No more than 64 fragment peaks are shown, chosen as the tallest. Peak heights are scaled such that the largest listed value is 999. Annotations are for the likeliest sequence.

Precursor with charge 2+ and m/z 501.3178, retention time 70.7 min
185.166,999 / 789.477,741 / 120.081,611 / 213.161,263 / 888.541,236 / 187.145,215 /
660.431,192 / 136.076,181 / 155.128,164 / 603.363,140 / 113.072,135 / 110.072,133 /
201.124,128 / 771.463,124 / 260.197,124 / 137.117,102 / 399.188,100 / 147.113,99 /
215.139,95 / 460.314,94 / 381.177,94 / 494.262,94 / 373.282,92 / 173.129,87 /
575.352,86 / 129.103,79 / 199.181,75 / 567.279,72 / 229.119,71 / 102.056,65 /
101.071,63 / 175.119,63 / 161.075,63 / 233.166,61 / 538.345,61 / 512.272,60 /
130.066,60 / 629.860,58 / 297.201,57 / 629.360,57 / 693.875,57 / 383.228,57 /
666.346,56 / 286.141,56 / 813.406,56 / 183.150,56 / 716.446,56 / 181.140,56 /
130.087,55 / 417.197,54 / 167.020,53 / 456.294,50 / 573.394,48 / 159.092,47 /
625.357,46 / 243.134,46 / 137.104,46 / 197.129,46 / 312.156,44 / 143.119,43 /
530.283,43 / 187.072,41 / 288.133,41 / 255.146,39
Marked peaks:
mz,ion
147.11,y1 +K
260.20,y2 +L
373.28,y3 +L
460.31,y4 +S
573.39,y5 +L
660.43,y6 +S
789.48,y7 +E
888.54,y8 +V
213.16,b2 +IV
129.10,y1-H2O
130.09,y1-NH3
771.46,y7-H2O
185.17,a2
173.13,internal-SL-CO
201.12,internal-SL
229.12,internal-VE
417.20,internal-ESLS
102.06,imm E
Sequences that fit: {"IVESLSLLK": "near certain"}
Elemental formula: C46H84N10O14; Mass error: +4.2 ppm; Bonds covered: 8 of 8; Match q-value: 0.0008; Source protein: Dynamin-like GTPase OPA1, mitochondrial (OPA1, O60313); Species: Homo sapiens; Stretches of unproven order: none

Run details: Organism: Homo sapiens. Gastric cancer cell lysates mixed with a heavy SILAC-labelled reference proteome, digested, peptides fractionated, and fractions analysed by LC-MS/MS on a Q Exactive. Sample conditions: strain: SNU-16; material: cells; health: stomach cancer; fraction: fraction 6. Proteins were digested with trypsin. Acquisition details: instrument Q Exactive, fragmentation HCD.